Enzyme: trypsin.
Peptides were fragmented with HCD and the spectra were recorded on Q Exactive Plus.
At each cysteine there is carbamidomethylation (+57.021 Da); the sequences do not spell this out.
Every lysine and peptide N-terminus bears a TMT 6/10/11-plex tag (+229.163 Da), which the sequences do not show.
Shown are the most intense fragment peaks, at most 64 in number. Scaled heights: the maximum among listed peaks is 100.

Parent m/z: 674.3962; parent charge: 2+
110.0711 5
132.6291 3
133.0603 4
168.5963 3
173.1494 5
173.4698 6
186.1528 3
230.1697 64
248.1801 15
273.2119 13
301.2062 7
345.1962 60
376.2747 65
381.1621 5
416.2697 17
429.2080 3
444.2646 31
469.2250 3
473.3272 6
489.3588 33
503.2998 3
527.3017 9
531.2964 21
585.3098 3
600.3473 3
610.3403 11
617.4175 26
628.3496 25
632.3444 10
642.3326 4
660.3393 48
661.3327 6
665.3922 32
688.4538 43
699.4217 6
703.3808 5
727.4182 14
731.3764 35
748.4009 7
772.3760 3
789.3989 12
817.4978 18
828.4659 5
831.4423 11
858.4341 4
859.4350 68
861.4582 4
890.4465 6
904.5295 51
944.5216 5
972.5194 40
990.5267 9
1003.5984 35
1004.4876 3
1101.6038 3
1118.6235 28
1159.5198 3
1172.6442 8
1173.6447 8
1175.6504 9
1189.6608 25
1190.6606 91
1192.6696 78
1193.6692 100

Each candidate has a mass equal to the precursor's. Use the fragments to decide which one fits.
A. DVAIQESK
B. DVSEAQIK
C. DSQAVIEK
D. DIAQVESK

Option B. b and y ions matched in the spectrum: 6 for A, 14 for B, 4 for C and 4 for D.

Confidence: 0.99
Assigned peaks: y1 (376.2747) | y2 (489.3588) | y3 (617.4175) | y4 (688.4538) | y5 (817.4978) | y6 (904.5295) | y7 (1003.5984) | b1 (345.1962) | b2 (444.2646) | b3 (531.2964) | b4 (660.3393) | b5 (731.3764) | b6 (859.4350) | b7 (972.5194) | b4-H2O (642.3326) | a2 (416.2697) | a3 (503.2998) | a4 (632.3444) | a5 (703.3808) | a6 (831.4423) | a7 (944.5216) | p-H2O^2 (665.3922) | tag ion (230.1697)